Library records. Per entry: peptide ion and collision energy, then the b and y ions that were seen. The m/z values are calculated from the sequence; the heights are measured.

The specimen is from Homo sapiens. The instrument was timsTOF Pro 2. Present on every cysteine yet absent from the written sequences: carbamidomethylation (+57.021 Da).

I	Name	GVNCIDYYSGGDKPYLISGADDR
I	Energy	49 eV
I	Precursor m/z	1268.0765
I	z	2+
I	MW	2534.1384
[733.348, 1.00] <y7>
[985.408, 0.85] <b8>
[290.146, 0.77] <y2>
[846.432, 0.63] <y8>
[1301.510, 0.49] <b12>
[822.345, 0.32] <b7>
[1349.670, 0.18] <y12>
[431.171, 0.17] <b4>
[1234.643, 0.14] <y11>

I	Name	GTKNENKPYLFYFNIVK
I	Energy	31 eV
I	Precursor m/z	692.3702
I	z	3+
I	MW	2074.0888
[573.301, 1.00] <b10^2+>
[401.214, 0.82] <b4>
[1043.592, 0.67] <y8>
[1145.595, 0.51] <b10>
[652.358, 0.47] <y10^2+>
[894.970, 0.36] <y14^2+>
[644.300, 0.29] <b6>
[772.395, 0.29] <b7>
[783.440, 0.28] <y6>
[1303.708, 0.27] <y10>
[1032.511, 0.25] <b9>
[930.508, 0.12] <y7>

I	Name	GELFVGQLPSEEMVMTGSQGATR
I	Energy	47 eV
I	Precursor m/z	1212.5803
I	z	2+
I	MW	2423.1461
[1580.704, 1.00] <y15>
[546.292, 0.92] <b5>
[1516.735, 0.81] <b14>
[676.337, 0.79] <y7>
[1007.494, 0.77] <y10>
[731.372, 0.40] <b7>
[777.385, 0.35] <y8>
[844.456, 0.18] <b8>

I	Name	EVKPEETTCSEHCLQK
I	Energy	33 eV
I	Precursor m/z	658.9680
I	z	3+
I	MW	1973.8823
[632.276, 1.00] <y10^2+>
[548.286, 0.89] <y4>
[850.866, 0.78] <b14^2+>
[873.893, 0.71] <y14^2+>
[794.324, 0.57] <b13^2+>
[809.845, 0.44] <y13^2+>
[761.319, 0.42] <y12^2+>
[901.420, 0.37] <y7>
[685.345, 0.24] <y5>
[814.388, 0.24] <y6>
[1162.498, 0.23] <y9>
[451.213, 0.22] <y7^2+>
[583.309, 0.10] <b5>
[388.255, 0.09] <y3>
[531.229, 0.09] <y8^2+>
[696.798, 0.09] <y11^2+>
[1061.450, 0.09] <y8>
[1263.546, 0.09] <y10>
[1392.588, 0.09] <y11>

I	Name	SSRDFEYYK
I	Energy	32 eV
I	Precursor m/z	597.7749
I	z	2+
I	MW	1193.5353
[885.374, 1.00] <b7>
[1048.437, 0.99] <b8>
[602.282, 0.91] <y4>
[722.310, 0.75] <b6>
[749.350, 0.66] <y5>
[310.176, 0.63] <y2>
[864.377, 0.53] <y6>
[473.239, 0.46] <y3>
[593.268, 0.41] <b5>
[446.199, 0.29] <b4>

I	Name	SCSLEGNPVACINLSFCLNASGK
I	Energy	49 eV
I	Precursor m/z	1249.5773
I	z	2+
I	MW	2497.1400
[1288.566, 1.00] <b12>
[1015.451, 0.69] <b10>
[335.102, 0.59] <b3>
[845.346, 0.53] <b8>
[944.414, 0.53] <b9>
[1096.546, 0.53] <y10>
[1323.673, 0.49] <y12>
[748.293, 0.38] <b7>
[589.330, 0.36] <y6>
[476.246, 0.35] <y5>
[1483.703, 0.30] <y13>
[634.250, 0.27] <b6>
[749.361, 0.27] <y7>
[1210.589, 0.14] <y11>
[1554.740, 0.13] <y14>
[983.461, 0.11] <y9>

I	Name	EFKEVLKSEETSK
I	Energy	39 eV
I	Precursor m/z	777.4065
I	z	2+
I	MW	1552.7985
[680.310, 1.00] <y6>
[633.324, 0.87] <b5>
[1020.557, 0.81] <y9>
[808.405, 0.63] <y7>
[335.193, 0.61] <y3>
[1320.668, 0.60] <b11>
[746.408, 0.56] <b6>
[464.235, 0.46] <y4>
[593.278, 0.40] <y5>
[405.213, 0.29] <b3>
[1149.600, 0.27] <y10>
[921.489, 0.23] <y8>
[534.256, 0.22] <b4>
[1219.620, 0.15] <b10>
[1277.695, 0.13] <y11>

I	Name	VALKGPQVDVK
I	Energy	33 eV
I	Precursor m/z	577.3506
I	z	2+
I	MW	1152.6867
[742.409, 1.00] <y7>
[685.388, 0.66] <y6>
[983.588, 0.53] <y9>
[460.277, 0.46] <y4>
[870.504, 0.34] <y8>
[246.181, 0.31] <y2>
[694.425, 0.30] <b7>
[469.313, 0.29] <b5>
[1054.625, 0.22] <y10>
[361.208, 0.19] <y3>
[588.335, 0.16] <y5>
[793.493, 0.14] <b8>
[908.520, 0.08] <b9>
[566.366, 0.07] <b6>